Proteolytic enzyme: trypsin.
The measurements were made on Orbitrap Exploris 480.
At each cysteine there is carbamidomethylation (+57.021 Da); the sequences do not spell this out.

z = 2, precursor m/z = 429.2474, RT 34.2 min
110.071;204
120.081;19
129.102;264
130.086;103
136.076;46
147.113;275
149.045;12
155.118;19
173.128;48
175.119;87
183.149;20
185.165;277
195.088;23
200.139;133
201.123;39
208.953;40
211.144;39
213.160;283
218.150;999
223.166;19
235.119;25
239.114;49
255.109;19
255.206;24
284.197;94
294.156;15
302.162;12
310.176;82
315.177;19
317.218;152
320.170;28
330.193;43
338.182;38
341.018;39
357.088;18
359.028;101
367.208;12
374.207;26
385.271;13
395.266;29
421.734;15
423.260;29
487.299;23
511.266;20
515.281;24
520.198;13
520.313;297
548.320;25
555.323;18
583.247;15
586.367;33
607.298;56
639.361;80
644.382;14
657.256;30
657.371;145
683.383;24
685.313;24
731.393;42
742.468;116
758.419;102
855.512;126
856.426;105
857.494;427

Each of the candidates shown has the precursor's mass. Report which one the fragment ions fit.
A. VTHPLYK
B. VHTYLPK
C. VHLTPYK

VTHPLYK, labeled A. Count the b and y ions that match: 9 for A, 4 for B and 4 for C.

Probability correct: 99%
Marked peaks: 110.071 -> Imm-H, 129.102 -> y1-H2O, 130.086 -> y1-NH3, 136.076 -> Imm-Y, 147.113 -> y1, 173.128 -> a2, 201.123 -> b2, 310.176 -> y2, 320.170 -> b3-H2O, 338.182 -> b3, 374.207 -> int(PLY), 423.260 -> y3, 511.266 -> int(HPLY), 520.313 -> y4, 548.320 -> b5, 657.371 -> y5, 758.419 -> y6, 857.494 -> precursor